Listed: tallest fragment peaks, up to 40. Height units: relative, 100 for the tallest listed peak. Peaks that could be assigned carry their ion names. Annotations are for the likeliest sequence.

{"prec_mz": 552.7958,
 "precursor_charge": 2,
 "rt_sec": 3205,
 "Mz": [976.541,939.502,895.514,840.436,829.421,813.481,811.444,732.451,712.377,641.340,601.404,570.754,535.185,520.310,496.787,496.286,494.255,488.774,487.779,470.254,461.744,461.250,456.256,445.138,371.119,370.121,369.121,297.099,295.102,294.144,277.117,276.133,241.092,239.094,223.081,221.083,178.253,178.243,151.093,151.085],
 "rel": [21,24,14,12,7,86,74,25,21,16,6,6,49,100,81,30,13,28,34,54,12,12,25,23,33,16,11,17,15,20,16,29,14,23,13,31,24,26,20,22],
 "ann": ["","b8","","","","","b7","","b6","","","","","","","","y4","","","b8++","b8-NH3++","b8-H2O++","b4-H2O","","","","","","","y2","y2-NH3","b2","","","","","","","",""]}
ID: QFVVHTVQF
Confidence: 95%
Alternative assignments: none in contention
Modified residues: none
Matched intensity: 27%
Bonds covered: 5 of 8

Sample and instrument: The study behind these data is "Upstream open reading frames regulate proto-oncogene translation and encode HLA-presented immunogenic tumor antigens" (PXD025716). Organism of origin: Homo sapiens. Recorded for this sample: material: CD34-enriched hematopoietic progenitor cells from mobilized blood; clinical group: benign (no hematological malignancy); extract: HLA class I peptides (W6/32 immunoaffinity); method: nano-LC-MS/MS, Orbitrap Fusion Lumos, CID, positive. The peptides were analyzed without enzymatic digestion. Fragmentation was carried out by CID.